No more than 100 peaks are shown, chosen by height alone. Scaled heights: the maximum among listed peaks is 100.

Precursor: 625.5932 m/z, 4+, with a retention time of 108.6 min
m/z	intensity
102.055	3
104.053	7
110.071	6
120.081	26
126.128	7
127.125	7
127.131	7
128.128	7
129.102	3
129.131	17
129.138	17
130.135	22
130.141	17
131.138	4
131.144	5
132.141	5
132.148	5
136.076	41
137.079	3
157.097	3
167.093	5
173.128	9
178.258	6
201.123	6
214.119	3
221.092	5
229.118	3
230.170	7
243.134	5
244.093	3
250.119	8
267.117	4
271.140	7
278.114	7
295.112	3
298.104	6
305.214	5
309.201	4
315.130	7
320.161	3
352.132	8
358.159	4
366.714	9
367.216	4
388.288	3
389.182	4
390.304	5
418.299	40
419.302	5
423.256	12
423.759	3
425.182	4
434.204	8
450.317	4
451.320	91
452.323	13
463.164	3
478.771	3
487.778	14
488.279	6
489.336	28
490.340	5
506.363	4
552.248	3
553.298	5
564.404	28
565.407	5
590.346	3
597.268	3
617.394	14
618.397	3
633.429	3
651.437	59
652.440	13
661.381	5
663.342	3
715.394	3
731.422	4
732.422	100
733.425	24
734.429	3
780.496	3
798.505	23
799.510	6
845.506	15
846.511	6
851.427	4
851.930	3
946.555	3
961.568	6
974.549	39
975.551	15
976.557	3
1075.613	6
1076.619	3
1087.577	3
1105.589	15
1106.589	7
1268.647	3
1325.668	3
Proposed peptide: [+304.2071]-IAQDLEMYGVNYFSIK[+304.2071] (prob. 99%)
PTMs: a TMTpro tag on the N-terminus and a TMTpro tag on K16; Intensity explained: 87%; From protein: Moesin (Msn, P26041); Position in protein: 194-209; Protein's organism: Mus musculus; Precursor neutral mass: 2498.344 Da; Order not fixed by the main ion series: none
Marked peaks: 451.320 [y1], 564.404 [y2], 651.437 [y3], 798.505 [y4], 961.568 [y5], 1075.613 [y6], 418.299 [b1], 489.336 [b2], 617.394 [b3], 732.422 [b4], 845.506 [b5], 974.549 [b6], 1105.589 [b7], 1268.647 [b8], 1325.668 [b9], 633.429 [y3-18], 780.496 [y4-18], 715.394 [b4-17], 1087.577 [b7-18], 390.304 [a1], 946.555 [a6], 129.102 [int(GV-28)], 157.097 [int(GV)], 173.128 [int(SI-28)], 201.123 [int(SI)], 214.119 [int(VN)], 221.092 [int(YG)], 229.118 [int(DL)], 243.134 [int(LE)], 244.093 [int(QD)], 250.119 [int(NY-28)], 267.117 [int(MY-28)], 271.140 [int(GVN)], 278.114 [int(NY)], 295.112 [int(MY)], 315.130 [int(AQD)], 320.161 [int(YGV)], 352.132 [int(MYG)], 358.159 [int(DLE)], 425.182 [int(NYF)], 434.204 [int(YGVN)], 102.055 [E immonium], 104.053 [M immonium], 120.081 [F immonium], 136.076 [Y immonium], 305.214 [cleaved tag], 126.128 [tag reporter], 127.125 [tag reporter], 127.131 [tag reporter], 128.128 [tag reporter], 129.131 [tag reporter], 129.138 [tag reporter], 130.135 [tag reporter], 130.141 [tag reporter], 131.138 [tag reporter], 131.144 [tag reporter], 132.141 [tag reporter], 132.148 [tag reporter], 137.079 [Y immonium iso1], 419.302 [b1 iso1], 452.323 [y1 iso1], 490.340 [b2 iso1], 565.407 [y2 iso1], 618.397 [b3 iso1], 652.440 [y3 iso1], 733.425 [b4 iso1], 734.429 [b4 iso2], 799.510 [y4 iso1], 846.511 [b5 iso1], 975.551 [b6 iso1], 976.557 [b6 iso2], 1076.619 [y6 iso1], 1106.589 [b7 iso1]

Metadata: The sample was prepared from Mus musculus. Sample details: material: heart. The peptides result from digestion with trypsin. Instrument: Orbitrap Fusion Lumos, HCD.